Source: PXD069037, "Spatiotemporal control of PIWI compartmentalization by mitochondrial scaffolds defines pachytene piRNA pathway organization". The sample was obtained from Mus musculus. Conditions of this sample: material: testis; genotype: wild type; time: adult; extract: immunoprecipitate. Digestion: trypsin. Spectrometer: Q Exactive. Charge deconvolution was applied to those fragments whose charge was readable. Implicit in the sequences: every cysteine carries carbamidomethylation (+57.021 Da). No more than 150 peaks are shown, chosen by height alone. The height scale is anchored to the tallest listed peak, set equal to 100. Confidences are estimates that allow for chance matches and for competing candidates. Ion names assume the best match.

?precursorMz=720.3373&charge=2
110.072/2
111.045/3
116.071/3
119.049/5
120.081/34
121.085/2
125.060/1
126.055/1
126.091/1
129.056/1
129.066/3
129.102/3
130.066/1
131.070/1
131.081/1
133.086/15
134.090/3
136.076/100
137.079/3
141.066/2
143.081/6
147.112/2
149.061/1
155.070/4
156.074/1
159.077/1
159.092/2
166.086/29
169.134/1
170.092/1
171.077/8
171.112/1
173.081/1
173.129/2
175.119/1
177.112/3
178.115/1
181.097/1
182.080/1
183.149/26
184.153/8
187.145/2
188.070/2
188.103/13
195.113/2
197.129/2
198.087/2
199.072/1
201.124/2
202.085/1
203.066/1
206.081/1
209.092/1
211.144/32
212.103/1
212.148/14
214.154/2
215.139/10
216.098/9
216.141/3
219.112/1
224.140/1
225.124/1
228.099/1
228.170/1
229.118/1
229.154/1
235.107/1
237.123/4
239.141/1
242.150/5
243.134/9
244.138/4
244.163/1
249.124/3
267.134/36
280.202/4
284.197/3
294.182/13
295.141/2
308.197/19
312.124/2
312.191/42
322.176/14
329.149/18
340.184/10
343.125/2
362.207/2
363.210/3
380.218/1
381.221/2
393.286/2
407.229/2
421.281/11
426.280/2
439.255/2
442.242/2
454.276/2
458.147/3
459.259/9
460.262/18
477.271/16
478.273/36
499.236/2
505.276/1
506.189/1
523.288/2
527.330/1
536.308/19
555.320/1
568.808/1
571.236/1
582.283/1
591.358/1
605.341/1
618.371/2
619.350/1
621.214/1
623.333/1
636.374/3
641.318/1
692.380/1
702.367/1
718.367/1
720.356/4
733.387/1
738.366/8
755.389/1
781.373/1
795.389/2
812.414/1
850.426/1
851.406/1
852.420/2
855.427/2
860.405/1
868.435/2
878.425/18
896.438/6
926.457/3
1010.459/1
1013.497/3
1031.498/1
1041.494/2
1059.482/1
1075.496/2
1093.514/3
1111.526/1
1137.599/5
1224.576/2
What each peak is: 166.086 -> y1, 329.149 -> y2, 1224.576 -> y11, 216.098 -> b2, 523.288 -> b5, 636.374 -> b6, 1111.526 -> b11, 198.087 -> b2-H2O, 199.072 -> b2-NH3, 295.141 -> b3-H2O, 505.276 -> b5-H2O, 619.350 -> b6-NH3, 733.387 -> b7-H2O, 1093.514 -> b11-H2O, 188.103 -> a2, 308.197 -> int(PPI), 421.281 -> int(PPIL), 439.255 -> int(PILD), 536.308 -> int(PPILD), 641.318 -> int(PILDSD), 120.081 -> F immonium, 136.076 -> Y immonium, 121.085 -> F immonium 13C, 137.079 -> Y immonium 13C
Potential peptides:
  NTPPILDSDGTYF | likely
Observed mass: 1438.660 Da